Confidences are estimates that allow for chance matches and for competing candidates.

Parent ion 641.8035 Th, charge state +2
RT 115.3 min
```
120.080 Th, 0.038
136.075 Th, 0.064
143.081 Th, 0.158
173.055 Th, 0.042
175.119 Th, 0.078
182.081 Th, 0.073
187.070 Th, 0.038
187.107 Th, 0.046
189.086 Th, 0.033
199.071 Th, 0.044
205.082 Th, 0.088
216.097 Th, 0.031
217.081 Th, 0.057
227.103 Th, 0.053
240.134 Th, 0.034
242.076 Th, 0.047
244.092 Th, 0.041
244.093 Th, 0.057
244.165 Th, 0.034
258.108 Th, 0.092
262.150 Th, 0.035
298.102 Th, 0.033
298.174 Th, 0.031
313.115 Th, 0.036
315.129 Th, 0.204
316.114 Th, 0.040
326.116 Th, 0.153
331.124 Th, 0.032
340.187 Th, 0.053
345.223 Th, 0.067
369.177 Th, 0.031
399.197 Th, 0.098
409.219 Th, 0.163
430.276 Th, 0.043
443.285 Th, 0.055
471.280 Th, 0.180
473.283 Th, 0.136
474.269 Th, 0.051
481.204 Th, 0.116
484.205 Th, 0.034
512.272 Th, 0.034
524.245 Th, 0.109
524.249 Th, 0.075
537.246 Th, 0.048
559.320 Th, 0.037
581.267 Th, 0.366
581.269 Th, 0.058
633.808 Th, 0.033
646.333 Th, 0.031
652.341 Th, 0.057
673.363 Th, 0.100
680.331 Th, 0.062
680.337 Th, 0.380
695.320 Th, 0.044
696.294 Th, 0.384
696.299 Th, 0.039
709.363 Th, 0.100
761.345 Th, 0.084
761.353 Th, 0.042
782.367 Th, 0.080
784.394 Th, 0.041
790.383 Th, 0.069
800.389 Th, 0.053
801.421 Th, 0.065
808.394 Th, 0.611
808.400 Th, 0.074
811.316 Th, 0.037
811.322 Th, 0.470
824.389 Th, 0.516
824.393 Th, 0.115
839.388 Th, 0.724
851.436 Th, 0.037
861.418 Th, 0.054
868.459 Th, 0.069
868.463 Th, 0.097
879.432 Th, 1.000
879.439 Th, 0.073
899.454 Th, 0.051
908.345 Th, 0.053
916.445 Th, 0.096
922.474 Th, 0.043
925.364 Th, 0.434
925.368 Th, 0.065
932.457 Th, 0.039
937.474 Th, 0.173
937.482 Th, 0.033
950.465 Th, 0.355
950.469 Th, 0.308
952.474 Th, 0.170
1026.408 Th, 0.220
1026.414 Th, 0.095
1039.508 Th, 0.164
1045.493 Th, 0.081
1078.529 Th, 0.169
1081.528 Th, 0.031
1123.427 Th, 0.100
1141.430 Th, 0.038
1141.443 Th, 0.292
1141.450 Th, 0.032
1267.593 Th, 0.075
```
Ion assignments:
ion	m/z
y2	205.08
b5	524.25
b6	581.27
b7	680.34
b8	808.39
b9	879.43
b10	950.47
b11	1078.53
y2-H2O	187.07
y3-H2O	315.13
y3-NH3	316.11
b3-H2O	240.13
b8-H2O	790.38
b9-H2O	861.42
b10-H2O	932.46
a7	652.34
a9	851.44
a10	922.47
int(QAAQ)	399.20
Assignment: TGVHEGVQAAQDA
Confidence in the match: firm, 99%
Alternative assignments: none close
Explained intensity: 31%
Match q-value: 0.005
Specificity: one end was not made by the enzyme
Order not fixed by the main ion series: T1-E5, D12-A13

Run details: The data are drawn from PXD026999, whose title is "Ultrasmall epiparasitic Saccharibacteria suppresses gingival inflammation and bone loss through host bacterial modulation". Species sampled: Schaalia odontolytica. The digesting enzyme was trypsin. Analysis was carried out on Orbitrap Fusion.